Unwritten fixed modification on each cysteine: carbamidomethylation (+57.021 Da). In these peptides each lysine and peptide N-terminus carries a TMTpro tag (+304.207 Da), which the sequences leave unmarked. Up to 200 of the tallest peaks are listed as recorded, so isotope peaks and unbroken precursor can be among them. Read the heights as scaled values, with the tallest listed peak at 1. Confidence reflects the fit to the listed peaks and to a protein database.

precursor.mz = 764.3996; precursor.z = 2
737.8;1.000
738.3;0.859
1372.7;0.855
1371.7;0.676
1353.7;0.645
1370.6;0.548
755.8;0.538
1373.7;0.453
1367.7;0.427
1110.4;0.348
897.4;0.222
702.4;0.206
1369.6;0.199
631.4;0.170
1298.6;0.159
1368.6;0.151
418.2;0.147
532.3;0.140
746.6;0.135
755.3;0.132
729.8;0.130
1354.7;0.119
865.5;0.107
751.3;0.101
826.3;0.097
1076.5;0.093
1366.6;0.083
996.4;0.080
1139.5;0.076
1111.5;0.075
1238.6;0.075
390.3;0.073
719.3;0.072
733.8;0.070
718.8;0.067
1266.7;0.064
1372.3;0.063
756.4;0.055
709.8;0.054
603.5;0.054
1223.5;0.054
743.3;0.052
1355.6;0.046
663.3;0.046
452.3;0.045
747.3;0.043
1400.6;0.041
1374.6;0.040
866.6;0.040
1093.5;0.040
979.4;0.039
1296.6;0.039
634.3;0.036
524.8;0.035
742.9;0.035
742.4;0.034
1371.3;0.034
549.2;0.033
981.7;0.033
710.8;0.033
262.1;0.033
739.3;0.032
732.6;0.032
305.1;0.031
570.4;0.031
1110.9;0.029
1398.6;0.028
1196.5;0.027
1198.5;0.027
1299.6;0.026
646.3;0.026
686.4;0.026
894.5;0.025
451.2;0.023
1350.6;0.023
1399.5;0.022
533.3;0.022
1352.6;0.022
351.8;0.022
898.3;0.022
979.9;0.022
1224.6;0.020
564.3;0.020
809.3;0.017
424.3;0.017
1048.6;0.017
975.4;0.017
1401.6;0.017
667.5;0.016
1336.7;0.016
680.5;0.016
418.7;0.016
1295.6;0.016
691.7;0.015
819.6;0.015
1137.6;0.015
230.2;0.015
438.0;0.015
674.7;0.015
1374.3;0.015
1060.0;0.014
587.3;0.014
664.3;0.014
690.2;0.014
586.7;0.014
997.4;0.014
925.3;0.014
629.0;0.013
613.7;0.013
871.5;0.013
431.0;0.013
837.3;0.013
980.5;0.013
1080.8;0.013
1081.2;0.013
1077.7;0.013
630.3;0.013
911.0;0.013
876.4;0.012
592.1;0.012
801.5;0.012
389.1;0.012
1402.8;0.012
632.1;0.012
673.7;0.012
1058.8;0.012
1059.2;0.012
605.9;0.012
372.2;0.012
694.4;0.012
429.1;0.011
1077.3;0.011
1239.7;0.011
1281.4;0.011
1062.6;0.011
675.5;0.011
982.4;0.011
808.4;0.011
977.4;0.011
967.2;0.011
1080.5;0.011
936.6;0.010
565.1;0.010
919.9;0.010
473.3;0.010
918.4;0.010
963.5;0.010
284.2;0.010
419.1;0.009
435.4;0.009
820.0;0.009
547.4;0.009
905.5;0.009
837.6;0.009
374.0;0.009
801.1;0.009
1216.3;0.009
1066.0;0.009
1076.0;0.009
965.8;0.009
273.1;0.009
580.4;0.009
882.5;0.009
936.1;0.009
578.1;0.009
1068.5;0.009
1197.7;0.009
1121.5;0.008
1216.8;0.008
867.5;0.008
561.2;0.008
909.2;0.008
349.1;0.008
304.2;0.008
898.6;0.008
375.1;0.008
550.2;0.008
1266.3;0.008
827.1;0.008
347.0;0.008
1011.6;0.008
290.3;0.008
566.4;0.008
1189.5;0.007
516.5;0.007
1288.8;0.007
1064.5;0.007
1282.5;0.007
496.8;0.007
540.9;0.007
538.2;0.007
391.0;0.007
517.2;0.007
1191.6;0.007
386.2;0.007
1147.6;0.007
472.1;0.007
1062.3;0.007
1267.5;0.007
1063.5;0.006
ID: LNVAYNCVDR [high]
Modified residues: only the fixed ones
Molecular formula: C59[13C]7H107N17[15N]2O20S
Precursor mass error: +0.7 ppm
Explained intensity: 28%
Cleavages seen: 9 of 9
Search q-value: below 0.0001
Neutral mass: 1526.785 Da
Residues the ladder does not order: none
Fragment assignments: 390.3 -> a1, 418.2 -> b1, 532.3 -> b2, 533.3 -> b2 isotope, 549.2 -> y4, 550.2 -> y4 isotope, 603.5 -> a3, 631.4 -> b3, 646.3 -> y5-NH3, 663.3 -> y5, 664.3 -> y5 isotope, 702.4 -> b4, 755.8 -> parent-H2O 2+, 826.3 -> y6, 827.1 -> y6 isotope, 865.5 -> b5, 866.6 -> b5 isotope, 897.4 -> y7, 898.3 -> y7 isotope, 996.4 -> y8, 997.4 -> y8 isotope, 1093.5 -> y9-NH3, 1110.4 -> y9, 1139.5 -> b7, 1238.6 -> b8, 1239.7 -> b8 isotope, 1353.7 -> b9, 1354.7 -> b9 isotope

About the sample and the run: Source species: Streptomyces formicae. Sample conditions: material: whole-cell biomass; medium: SFM agar; time: 5 days growth. Peptides were produced with trypsin as the protease. Instrument and fragmentation method: Orbitrap Eclipse, CID. Expect fragment mass errors of up to 0.5 m/z.